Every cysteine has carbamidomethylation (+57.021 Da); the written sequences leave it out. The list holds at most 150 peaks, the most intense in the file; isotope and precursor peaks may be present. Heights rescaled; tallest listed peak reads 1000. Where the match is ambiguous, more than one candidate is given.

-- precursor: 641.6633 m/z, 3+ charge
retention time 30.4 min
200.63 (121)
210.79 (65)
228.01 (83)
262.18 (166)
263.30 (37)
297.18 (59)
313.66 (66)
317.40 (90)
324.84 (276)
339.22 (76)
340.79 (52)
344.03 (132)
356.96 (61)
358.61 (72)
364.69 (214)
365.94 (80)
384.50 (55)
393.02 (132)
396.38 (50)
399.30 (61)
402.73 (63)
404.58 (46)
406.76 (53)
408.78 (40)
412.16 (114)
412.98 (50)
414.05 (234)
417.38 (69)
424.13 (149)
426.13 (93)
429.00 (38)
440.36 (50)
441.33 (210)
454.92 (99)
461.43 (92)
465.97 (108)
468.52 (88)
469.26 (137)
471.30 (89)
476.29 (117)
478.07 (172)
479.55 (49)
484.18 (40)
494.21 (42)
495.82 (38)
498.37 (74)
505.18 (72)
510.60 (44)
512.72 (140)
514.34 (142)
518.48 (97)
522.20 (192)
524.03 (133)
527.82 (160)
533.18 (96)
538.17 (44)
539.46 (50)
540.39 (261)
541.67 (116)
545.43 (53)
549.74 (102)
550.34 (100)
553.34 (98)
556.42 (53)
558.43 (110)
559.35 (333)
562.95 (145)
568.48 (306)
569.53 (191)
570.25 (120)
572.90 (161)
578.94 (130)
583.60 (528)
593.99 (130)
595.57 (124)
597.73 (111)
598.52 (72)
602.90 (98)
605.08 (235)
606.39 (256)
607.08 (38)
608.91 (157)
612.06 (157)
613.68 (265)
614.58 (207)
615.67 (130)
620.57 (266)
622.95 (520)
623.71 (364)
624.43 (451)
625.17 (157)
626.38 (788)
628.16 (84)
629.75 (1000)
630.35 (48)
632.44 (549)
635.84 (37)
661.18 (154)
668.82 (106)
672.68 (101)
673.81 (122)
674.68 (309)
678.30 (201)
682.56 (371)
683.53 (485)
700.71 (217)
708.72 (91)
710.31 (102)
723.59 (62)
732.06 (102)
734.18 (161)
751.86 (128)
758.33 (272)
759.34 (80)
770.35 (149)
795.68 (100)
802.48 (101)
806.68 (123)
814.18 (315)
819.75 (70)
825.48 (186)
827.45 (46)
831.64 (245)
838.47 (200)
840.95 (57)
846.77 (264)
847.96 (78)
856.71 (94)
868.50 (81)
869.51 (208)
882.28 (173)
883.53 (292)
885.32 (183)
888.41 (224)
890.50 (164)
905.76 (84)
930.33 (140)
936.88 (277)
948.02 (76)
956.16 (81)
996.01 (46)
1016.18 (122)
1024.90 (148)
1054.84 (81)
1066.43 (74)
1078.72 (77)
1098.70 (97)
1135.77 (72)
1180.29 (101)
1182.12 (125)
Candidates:
1. EHGAVAIFGPGTNIPEASR (secure)
Mods: none; Calculated monoisotopic mass: 1921.9646 Da; Error: +1.8 ppm; Explained intensity: 11%; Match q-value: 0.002; Protein match: methylmalonyl-CoA mutase (Amuc_1983, B2UNS8); Order taken from the database: E1-V5, A6-I7, G9-N13, P15-A17, S18-R19
Peak assignments: 262.18 is y2, 494.21 is b5, 549.74 is y11 2+, 559.35 is y5, 626.38 is b13 2+, 678.30 is b7, 682.56 is b14 2+, 825.48 is b8, 831.64 is b17 2+, 1098.70 is y11

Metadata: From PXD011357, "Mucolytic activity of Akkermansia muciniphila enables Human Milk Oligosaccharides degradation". This one is from Akkermansia muciniphila ATCC BAA-835. Experimental condition: strain: Muc T (ATCC BAA-835); material: cells; genotype: wild type; medium: basal medium with 0.5% purified mucin; time: 15 h. Digestion protease: trypsin. Peptides were fragmented with CID and the spectra were recorded on LTQ Orbitrap. Fragments were measured at unit resolution, so match them within 0.5 m/z.